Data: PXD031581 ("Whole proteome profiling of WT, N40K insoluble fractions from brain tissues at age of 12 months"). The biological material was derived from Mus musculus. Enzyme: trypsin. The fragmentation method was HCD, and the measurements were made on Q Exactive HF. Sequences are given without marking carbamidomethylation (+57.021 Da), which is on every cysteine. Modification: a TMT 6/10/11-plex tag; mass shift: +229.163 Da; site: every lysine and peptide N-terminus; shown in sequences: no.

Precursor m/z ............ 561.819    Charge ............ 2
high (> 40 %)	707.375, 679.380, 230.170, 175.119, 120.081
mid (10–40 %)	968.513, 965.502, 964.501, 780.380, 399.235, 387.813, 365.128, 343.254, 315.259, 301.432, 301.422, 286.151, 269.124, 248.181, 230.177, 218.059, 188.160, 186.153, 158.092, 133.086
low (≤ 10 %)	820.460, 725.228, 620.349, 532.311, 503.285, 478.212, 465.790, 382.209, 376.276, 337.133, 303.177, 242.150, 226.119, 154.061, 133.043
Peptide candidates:
- ICGFLQR [near certain, 99%]
Modifications: only the fixed ones; Calculated mass: 1121.6218 Da; Protein match: Glutamate decarboxylase 1 (Gad1, P48318); Precursor neutral mass: 1121.623 Da; Order not fixed by the main ion series: G3-F4
Peaks accounted for: 175.12 -> y1+; 303.18 -> y2+; 620.35 -> y5+; 780.38 -> y6+; 343.25 -> b1+; 503.29 -> b2+; 707.38 -> b4+; 820.46 -> b5+; 158.09 -> y1-NH3+; 286.15 -> y2-NH3+; 399.24 -> y3-NH3+; 315.26 -> a1+; 532.31 -> a3+; 679.38 -> a4+; 218.06 -> internal CG; 242.15 -> internal LQ; 365.13 -> internal CGF; 478.21 -> internal CGFL; 120.08 -> F immonium; 133.04 -> C(cam) immonium; 230.17 -> whole tag